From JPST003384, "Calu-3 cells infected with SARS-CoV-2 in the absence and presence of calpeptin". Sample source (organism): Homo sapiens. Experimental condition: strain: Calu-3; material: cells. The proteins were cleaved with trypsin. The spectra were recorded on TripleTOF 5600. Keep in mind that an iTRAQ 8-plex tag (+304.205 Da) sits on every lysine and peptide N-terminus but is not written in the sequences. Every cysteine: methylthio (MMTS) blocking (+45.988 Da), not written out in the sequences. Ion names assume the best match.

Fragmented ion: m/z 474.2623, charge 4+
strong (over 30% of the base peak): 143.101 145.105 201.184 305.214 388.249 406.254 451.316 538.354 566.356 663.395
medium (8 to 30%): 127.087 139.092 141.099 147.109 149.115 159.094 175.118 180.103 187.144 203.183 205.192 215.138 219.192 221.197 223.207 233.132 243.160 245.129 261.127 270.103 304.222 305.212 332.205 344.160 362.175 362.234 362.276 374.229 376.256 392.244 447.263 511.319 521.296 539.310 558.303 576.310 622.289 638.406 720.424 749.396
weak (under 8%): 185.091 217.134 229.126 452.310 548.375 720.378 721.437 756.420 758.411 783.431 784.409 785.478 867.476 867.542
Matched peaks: 305.212 -> cleaved tag; 332.205 -> y3++; 344.160 -> int TIM[Oxidation]-H2O; 362.175 -> int TIM[Oxidation]; 406.254 -> b1; 451.316 -> y1; 566.356 -> y2; 622.289 -> int PYTIM[Oxidation]; 663.395 -> y3; 720.424 -> y4; 867.476 -> y5
Candidate sequences:
1. TPYTIM[Oxidation]FGPDK - confident
Monoisotopic mass: 1893.0167 Da; Error: +1.8 ppm; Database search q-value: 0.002; Organism: Homo sapiens; Neutral mass: 1893.020 Da